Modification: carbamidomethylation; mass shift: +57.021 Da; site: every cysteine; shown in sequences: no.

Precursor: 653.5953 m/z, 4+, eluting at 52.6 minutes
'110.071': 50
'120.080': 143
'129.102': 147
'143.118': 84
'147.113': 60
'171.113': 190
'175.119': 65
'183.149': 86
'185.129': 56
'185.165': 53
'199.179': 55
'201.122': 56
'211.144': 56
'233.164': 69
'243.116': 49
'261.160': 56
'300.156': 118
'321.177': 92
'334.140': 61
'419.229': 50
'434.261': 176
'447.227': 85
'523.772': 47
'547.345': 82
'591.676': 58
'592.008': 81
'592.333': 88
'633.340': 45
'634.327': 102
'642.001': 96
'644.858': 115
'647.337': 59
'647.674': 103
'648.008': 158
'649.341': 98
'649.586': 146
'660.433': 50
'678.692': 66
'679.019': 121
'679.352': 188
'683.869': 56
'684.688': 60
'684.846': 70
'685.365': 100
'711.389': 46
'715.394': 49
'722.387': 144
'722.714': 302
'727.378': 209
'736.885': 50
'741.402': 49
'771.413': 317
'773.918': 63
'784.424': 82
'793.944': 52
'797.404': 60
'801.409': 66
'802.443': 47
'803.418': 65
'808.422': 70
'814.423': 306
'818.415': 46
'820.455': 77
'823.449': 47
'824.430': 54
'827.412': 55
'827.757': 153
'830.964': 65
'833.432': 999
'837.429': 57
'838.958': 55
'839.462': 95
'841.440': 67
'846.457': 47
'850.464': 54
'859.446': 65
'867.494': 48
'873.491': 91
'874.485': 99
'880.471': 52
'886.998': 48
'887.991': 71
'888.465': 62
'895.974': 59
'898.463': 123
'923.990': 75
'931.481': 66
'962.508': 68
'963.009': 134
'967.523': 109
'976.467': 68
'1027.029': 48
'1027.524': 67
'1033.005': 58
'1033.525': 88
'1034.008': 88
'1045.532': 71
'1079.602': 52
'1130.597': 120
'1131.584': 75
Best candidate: LGEFLQKDNISVHYFCLILSSK, probability 99%
Molecular formula: C120H187N29O34S
Measured neutral mass: 2610.352 Da
Order taken from the database: none
Fragment assignments: 110.071 (imm. H), 120.080 (imm. F), 129.102 (y_1-H2O), 143.118 (a_2), 147.113 (y_1), 171.113 (b_2), 201.122 (int(IS)), 233.164 (int(FL-CO)), 261.160 (int(FL)), 300.156 (b_3), 321.177 (y_3), 334.140 (int(GEF)), 419.229 (a_4), 434.261 (y_4), 447.227 (b_4), 547.345 (y_5), 634.327 (y_10^2), 642.001 (y_16^3), 649.341 (prec-NH3^4), 660.433 (y_6), 683.869 (y_11^2), 684.688 (y_17^3), 722.387 (y_18^3), 727.378 (y_12^2), 741.402 (b_13^2), 771.413 (y_19^3), 802.443 (y_7-H2O), 803.418 (y_7-NH3), 814.423 (y_20^3), 820.455 (y_7), 833.432 (y_21^3), 898.463 (y_15^2), 931.481 (b_8), 962.508 (y_16^2), 963.009 (y_16^2 13C), 967.523 (y_8), 976.467 (b_16^2), 1027.524 (b_9-H2O), 1033.005 (b_17^2), 1045.532 (b_9), 1130.597 (y_9)

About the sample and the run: Sample details: run type: standard. Fragmentation was carried out by HCD. The sample consists of synthetic peptides.